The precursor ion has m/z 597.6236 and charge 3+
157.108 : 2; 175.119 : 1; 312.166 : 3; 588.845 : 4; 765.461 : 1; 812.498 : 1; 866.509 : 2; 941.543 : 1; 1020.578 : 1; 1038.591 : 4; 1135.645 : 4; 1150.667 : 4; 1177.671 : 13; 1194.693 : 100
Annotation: no ion series assigned
Assignment: IHTGEKPYEC(cam)LVC(cam)GK
Reliability: 0.60
Alternatives: something else 0.40
Measured neutral mass: 1789.849 Da

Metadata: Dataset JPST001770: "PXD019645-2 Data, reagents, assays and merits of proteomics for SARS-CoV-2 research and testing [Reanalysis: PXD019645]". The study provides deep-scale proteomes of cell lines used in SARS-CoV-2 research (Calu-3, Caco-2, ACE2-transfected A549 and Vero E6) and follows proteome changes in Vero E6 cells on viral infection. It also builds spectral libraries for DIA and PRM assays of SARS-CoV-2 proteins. Protein digestion was performed with trypsin. Note that the instrument was Orbitrap Fusion Lumos.